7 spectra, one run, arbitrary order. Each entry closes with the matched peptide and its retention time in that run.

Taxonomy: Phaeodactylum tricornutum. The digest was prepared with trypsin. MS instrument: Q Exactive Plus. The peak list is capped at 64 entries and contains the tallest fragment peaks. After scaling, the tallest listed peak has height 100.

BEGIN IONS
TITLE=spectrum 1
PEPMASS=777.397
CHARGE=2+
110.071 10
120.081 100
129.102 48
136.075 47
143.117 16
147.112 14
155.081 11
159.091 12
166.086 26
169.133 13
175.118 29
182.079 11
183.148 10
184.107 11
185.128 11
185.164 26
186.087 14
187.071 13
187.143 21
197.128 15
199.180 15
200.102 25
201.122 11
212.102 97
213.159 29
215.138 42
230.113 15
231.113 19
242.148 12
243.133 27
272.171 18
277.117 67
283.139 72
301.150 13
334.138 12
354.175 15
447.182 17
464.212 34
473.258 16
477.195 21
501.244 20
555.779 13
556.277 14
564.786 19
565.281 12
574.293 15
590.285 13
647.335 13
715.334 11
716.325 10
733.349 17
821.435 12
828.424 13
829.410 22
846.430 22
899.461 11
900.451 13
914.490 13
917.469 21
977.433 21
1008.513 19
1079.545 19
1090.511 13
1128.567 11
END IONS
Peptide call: QAKFEEIAQTLEF
Certainty: 99%
Could also be: none
Peak labels: 120.08 is F immonium; 166.09 is y1; 200.10 is b2; 277.12 is y2-H2O; 283.14 is int(AQT-H2O); 301.15 is int(AQT); 564.79 is b10-H2O^2; 565.28 is b10-NH3^2; 715.33 is b6-H2O; 716.33 is b6-NH3; 733.35 is b6; 821.44 is y7; 828.42 is b7-H2O; 829.41 is b7-NH3; 846.43 is b7; 899.46 is b8-H2O; 917.47 is b8; 1128.57 is b10-H2O
Eluted at 65.0 min

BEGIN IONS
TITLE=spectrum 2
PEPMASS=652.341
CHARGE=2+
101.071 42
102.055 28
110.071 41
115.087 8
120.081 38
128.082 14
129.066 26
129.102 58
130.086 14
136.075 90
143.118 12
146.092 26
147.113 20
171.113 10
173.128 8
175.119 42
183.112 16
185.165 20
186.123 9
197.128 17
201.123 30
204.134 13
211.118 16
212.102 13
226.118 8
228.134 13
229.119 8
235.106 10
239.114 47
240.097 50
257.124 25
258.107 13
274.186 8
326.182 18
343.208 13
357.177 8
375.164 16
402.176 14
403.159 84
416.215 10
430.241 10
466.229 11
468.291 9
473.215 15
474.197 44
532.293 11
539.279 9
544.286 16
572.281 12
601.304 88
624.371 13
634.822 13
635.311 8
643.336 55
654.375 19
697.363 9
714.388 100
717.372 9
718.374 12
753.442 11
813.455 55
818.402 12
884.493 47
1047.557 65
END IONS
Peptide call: QQYAVLGNSPAR
Certainty: 99%
Could also be: none
Peak labels: 101.07 is a1; 136.08 is Y immonium; 143.12 is int(AV-CO); 171.11 is int(AV); 175.12 is y1; 235.11 is int(YA); 239.11 is b2-H2O; 240.10 is b2-NH3; 257.12 is b2; 326.18 is y3-NH3; 343.21 is y3; 402.18 is b3-H2O; 403.16 is b3-NH3; 430.24 is y4; 473.22 is b4-H2O; 474.20 is b4-NH3; 544.29 is y5; 572.28 is b5-H2O; 601.30 is y6; 643.34 is precursor-H2O^2; 697.36 is y7-NH3; 714.39 is y7; 813.46 is y8; 884.49 is y9; 1047.56 is y10
Eluted at 29.6 min

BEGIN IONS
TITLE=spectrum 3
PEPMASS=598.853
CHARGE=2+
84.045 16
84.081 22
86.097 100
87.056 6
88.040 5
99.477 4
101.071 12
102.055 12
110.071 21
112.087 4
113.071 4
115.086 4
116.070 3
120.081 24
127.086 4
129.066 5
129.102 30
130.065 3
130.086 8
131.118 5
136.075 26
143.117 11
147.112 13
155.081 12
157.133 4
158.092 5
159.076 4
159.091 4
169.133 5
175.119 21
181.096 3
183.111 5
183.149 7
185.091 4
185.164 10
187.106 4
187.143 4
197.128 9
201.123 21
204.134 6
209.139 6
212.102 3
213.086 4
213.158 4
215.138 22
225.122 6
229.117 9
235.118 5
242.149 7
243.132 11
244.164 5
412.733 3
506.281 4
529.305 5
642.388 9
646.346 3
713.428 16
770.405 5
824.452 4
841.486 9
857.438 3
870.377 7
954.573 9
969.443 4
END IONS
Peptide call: EILQALERPK
Certainty: 99%
Could also be: none
Peak labels: 84.05 is E-H2O immonium; 84.08 is K-NH3 immonium; 86.10 is L/I immonium; 101.07 is Q immonium; 102.06 is a1; 112.09 is R-NH3 immonium; 129.10 is y1-H2O; 130.09 is y1-NH3; 147.11 is y1; 215.14 is a2; 225.12 is b2-H2O; 243.13 is b2; 244.16 is y2; 412.73 is y7-NH3^2; 529.31 is y4; 642.39 is y5; 713.43 is y6; 824.45 is y7-NH3; 841.49 is y7; 954.57 is y8
Eluted at 32.0 min

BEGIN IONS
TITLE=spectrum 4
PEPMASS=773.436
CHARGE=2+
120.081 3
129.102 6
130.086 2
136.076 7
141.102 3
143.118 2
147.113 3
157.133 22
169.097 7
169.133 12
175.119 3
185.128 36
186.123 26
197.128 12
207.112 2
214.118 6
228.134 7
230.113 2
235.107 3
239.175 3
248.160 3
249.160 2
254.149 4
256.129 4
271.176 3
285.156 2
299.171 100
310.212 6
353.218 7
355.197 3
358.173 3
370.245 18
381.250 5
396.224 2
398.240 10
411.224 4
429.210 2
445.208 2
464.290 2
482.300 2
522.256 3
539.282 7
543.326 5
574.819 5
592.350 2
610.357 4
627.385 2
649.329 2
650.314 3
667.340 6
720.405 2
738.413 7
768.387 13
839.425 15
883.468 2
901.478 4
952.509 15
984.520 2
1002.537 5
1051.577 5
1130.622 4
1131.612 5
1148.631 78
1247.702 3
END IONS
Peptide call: ALNVPVLATQQYTK
Certainty: 99%
Could also be: none
Peak labels: 129.10 is y1-H2O; 130.09 is y1-NH3; 136.08 is Y immonium; 147.11 is y1; 157.13 is a2; 169.13 is int(VP-CO); 185.13 is b2; 186.12 is int(NV-CO); 197.13 is int(VP); 214.12 is int(NV); 228.13 is int(LN); 230.11 is int(TQ); 248.16 is y2; 271.18 is a3; 299.17 is b3; 310.21 is int(PVL); 358.17 is int(TQQ); 370.25 is a4; 381.25 is int(PVLA); 398.24 is b4; 411.22 is y3; 429.21 is int(ATQQ); 482.30 is int(PVLAT); 522.26 is y4-NH3; 539.28 is y4; 574.82 is y10^2; 610.36 is int(PVLATQ); 649.33 is y5-H2O; 650.31 is y5-NH3; 667.34 is y5; 768.39 is y6; 839.43 is y7; 952.51 is y8; 1051.58 is y9; 1130.62 is y10-H2O; 1131.61 is y10-NH3; 1148.63 is y10; 1247.70 is y11
Eluted at 49.6 min

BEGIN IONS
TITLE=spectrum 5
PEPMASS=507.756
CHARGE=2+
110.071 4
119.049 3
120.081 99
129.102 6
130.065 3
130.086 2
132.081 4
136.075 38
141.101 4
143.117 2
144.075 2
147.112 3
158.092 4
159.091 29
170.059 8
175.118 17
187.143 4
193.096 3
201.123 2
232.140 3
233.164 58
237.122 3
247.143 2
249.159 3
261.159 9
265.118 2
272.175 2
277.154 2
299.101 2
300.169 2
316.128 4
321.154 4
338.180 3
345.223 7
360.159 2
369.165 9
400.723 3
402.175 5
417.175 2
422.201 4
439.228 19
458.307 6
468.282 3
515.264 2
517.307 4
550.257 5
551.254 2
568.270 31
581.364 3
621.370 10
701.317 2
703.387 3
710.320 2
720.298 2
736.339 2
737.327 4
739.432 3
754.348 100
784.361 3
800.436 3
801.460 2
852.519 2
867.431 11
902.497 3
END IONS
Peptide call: FLWETYR
Certainty: 99%
Could also be: none
Peak labels: 120.08 is F immonium; 136.08 is Y immonium; 158.09 is y1-NH3; 159.09 is W immonium; 175.12 is y1; 233.16 is a2; 237.12 is int(TY-CO); 261.16 is b2; 265.12 is int(TY); 272.18 is int(LW-CO); 300.17 is int(LW); 316.13 is int(WE); 321.15 is y2-NH3; 338.18 is y2; 369.17 is y5-NH3^2; 417.18 is int(WET); 422.20 is y3-NH3; 439.23 is y3; 550.26 is y4-H2O; 568.27 is y4; 736.34 is y5-H2O; 737.33 is y5-NH3; 754.35 is y5; 867.43 is y6
Eluted at 51.9 min

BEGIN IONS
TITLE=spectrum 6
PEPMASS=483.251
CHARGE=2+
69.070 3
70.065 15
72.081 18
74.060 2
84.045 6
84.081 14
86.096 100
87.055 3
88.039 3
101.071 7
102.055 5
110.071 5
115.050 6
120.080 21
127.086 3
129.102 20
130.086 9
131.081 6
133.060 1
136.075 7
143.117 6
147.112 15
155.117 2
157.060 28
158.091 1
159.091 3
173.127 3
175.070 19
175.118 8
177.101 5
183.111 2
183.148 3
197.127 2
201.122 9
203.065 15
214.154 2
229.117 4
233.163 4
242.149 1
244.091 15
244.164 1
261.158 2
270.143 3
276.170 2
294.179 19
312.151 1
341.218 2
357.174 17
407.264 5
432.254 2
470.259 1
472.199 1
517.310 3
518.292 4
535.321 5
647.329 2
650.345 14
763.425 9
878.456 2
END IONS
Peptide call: SDIDQLFK
Certainty: 99%
Could also be: none
Peak labels: 84.05 is Q-NH3 immonium; 84.08 is K-NH3 immonium; 86.10 is L/I immonium; 88.04 is D immonium; 101.07 is Q immonium; 120.08 is F immonium; 129.10 is y1-H2O; 130.09 is y1-NH3; 147.11 is y1; 175.07 is a2; 201.12 is int(DI-CO); 203.07 is b2; 214.15 is int(QL-CO); 229.12 is int(DI); 233.16 is int(LF-CO); 242.15 is int(QL); 244.09 is int(DQ); 261.16 is int(LF); 276.17 is y2-H2O; 294.18 is y2; 357.17 is int(IDQ); 407.26 is y3; 470.26 is int(IDQL); 472.20 is int(DIDQ); 517.31 is y4-H2O; 518.29 is y4-NH3; 535.32 is y4; 650.35 is y5; 763.43 is y6; 878.46 is y7
Eluted at 49.2 min

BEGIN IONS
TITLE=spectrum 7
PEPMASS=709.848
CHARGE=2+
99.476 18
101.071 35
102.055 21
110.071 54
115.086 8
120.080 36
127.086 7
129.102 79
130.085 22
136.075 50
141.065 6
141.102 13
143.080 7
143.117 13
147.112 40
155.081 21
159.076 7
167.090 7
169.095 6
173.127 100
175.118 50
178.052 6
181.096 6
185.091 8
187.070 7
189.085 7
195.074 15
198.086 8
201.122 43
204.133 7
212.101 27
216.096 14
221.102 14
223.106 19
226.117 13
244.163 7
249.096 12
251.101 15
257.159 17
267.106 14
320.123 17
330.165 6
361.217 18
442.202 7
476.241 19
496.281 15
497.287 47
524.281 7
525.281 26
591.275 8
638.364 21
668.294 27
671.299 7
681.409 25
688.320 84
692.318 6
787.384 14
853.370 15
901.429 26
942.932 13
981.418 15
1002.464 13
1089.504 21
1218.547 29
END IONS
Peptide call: TVESTNVPDDSVR
Certainty: 90%
Could also be: none
Peak labels: 102.06 is E immonium; 173.13 is a2; 175.12 is y1; 201.12 is b2; 257.16 is y2-NH3; 330.17 is b3; 361.22 is y3; 476.24 is y4; 591.28 is y5; 671.30 is y6-NH3; 688.32 is y6; 787.38 is y7; 901.43 is y8; 1002.46 is y9; 1089.50 is y10; 1218.55 is y11
Eluted at 23.3 min